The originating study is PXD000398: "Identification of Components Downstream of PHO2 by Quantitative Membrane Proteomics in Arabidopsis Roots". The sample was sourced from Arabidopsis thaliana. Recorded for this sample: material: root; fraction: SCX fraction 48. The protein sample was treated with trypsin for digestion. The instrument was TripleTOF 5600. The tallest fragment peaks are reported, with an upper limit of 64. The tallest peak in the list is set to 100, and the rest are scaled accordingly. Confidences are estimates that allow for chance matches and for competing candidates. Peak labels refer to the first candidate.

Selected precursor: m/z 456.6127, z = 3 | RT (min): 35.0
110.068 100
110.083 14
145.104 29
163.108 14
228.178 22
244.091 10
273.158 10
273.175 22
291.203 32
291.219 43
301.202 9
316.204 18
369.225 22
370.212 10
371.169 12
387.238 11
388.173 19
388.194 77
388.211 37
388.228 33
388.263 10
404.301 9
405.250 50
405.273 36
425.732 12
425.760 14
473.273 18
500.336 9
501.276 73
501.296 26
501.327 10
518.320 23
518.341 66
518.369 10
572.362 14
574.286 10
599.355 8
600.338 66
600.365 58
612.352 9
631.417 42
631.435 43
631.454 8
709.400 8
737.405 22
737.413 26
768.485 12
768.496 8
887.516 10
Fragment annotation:
291.219: y1+
371.169: b2-NH3+
388.194: b2+
388.228: y2-NH3+
405.250: y2+
425.760: y6-NH3++
501.276: b3+
518.341: y3+
600.338: b4+
631.417: y4+
737.405: b5+
768.485: y5+
Sequence: (itraq4)-QDIVHLINK(itraq4), probability 0.99
Modified residues: an iTRAQ 4-plex tag on the N-terminus and an iTRAQ 4-plex tag on K9
Precursor error: -1.0 ppm
Measured neutral mass: 1366.816 Da
Residues whose order the peaks leave open: Q1-D2